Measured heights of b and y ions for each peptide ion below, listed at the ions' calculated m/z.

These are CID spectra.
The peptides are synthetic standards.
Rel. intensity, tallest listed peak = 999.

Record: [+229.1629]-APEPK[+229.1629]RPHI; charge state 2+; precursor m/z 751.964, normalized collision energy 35
269.1608 20 y2
301.2073 370 b1
366.2136 50 y3
398.2601 20 b2
488.8163 310 y6²⁺
491.3103 30 b5²⁺
522.3147 80 y4
527.3027 420 b3
553.3376 20 y7²⁺
569.3608 370 b6²⁺
601.8640 679 y8²⁺
617.8873 40 b7²⁺
624.3555 10 b4
686.4167 999 b8²⁺
976.6254 589 y6
981.6133 60 b5
1105.6680 10 y7
1137.7145 70 b6
1202.7207 779 y8

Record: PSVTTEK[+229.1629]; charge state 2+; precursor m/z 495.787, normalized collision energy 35
185.0921 45 b2
284.1605 69 b3
354.2105 12 y4²⁺
376.2757 252 y1
385.2082 102 b4
403.7447 24 y5²⁺
447.2607 28 y6²⁺
486.2558 999 b5
505.3183 252 y2
606.3660 321 y3
615.2985 69 b6
707.4137 406 y4
806.4821 93 y5
893.5141 37 y6

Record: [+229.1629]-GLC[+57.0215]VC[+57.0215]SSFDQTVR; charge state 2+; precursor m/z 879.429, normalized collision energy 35
287.1917 60 b1
375.2350 20 y3
400.2757 100 b2
503.2936 659 y4
560.3064 210 b3
599.7797 10 y10²⁺
618.3206 30 y5
659.3748 210 b4
765.3890 50 y6
819.4055 190 b5
852.4210 70 y7
906.4375 90 b6
939.4531 120 y8
993.4695 110 b7
1099.4836 230 y9
1140.5380 90 b8
1198.5521 130 y10
1255.5648 999 b9
1358.5828 180 y11
1383.6234 70 b10
1471.6669 50 y12
1484.6711 60 b11
1583.7395 80 b12

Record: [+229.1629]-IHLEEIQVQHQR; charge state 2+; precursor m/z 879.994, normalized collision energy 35
303.1775 60 y2
343.2543 470 b1
440.2365 280 y3
454.7567 10 y7²⁺
480.3132 559 b2
482.7869 20 b6²⁺
519.2780 100 y8²⁺
546.8162 190 b7²⁺
568.2950 390 y4
583.7993 20 y9²⁺
593.3973 280 b3
596.3504 40 b8²⁺
640.3413 40 y10²⁺
660.3797 50 b9²⁺
667.3634 370 y5
708.8707 280 y11²⁺
722.4398 470 b4
728.9091 80 b10²⁺
792.9384 190 b11²⁺
795.4220 500 y6
851.4824 759 b5
908.5061 539 y7
964.5665 320 b6
1037.5487 629 y8
1092.6251 420 b7
1166.5913 859 y9
1191.6935 360 b8
1279.6753 699 y10
1319.7521 260 b9
1416.7343 999 y11
1456.8110 70 b10
1584.8695 180 b11

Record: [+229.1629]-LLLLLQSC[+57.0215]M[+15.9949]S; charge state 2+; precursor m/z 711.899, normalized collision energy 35
253.0853 117 y2
343.2543 64 b1
413.1159 128 y3
456.3383 128 b2
500.1479 595 y4
569.4224 298 b3
628.2065 500 y5
682.5065 606 b4
741.2906 436 y6
795.5905 733 b5
854.3746 234 y7
923.6491 999 b6
967.4587 96 y8
1010.6812 244 b7
1080.5427 74 y9
1170.7118 191 b8

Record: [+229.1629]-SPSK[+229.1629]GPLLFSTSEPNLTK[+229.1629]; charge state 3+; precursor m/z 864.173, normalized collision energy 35
317.2022 40 b1
376.2757 80 y1
401.2552 40 y5²⁺
429.7761 30 b4²⁺
458.2868 30 b5²⁺
477.3234 100 y2
506.8132 20 b6²⁺
563.3552 210 b7²⁺
590.4075 50 y3
619.8973 440 b8²⁺
693.4315 350 b9²⁺
704.4504 40 y4
736.9475 250 b10²⁺
787.4713 190 b11²⁺
801.5032 979 y5
830.9874 140 b12²⁺
895.5087 999 b13²⁺
915.5664 30 b5
930.5458 80 y6
944.0350 30 b14²⁺
1001.0565 40 b15²⁺
1017.5778 130 y7
1045.6167 20 y15²⁺
1057.5985 90 b16²⁺
1089.1327 10 y16²⁺
1108.1223 60 b17²⁺
1118.6255 90 y8
1125.7032 20 b7
1137.6591 220 y17²⁺
1205.6575 120 y9
1238.7872 30 b8
1352.7260 70 y10
1385.8557 20 b9
1465.8099 20 y11
1573.9354 10 b11
1790.0100 30 b13

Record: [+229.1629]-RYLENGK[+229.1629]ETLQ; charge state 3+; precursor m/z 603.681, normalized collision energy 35
193.6393 19 b1²⁺
260.1605 94 y2
275.1710 19 b2²⁺
331.7130 38 b3²⁺
386.2713 57 b1
396.2343 283 b4²⁺
452.7687 19 y6²⁺
453.2558 132 b5²⁺
481.7665 57 b6²⁺
549.3347 999 b2
574.3115 113 y8²⁺
630.8535 19 y9²⁺
660.3954 170 b7²⁺
662.4187 38 b3
724.9167 321 b8²⁺
775.4406 509 b9²⁺
791.4613 75 b4
831.9826 453 b10²⁺
847.5087 38 y5
904.5301 75 y6
905.5042 38 b5
1018.5731 75 y7

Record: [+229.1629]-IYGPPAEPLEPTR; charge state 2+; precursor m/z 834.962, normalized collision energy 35
343.2543 360 b1
356.7030 60 y6²⁺
373.2194 230 y3
502.2620 30 y4
505.2693 30 y9²⁺
506.3176 380 b2
553.7957 60 y10²⁺
563.3391 450 b3
615.3461 30 y5
660.3918 50 b4
712.3988 999 y6
841.4414 30 y7
912.4785 40 y8
957.5243 769 b7
1009.5313 160 y9
1054.5770 10 b8
1106.5841 619 y10
1163.6055 629 y11
1167.6611 80 b9
1296.7037 360 b10
1326.6688 799 y12
1494.8042 30 b12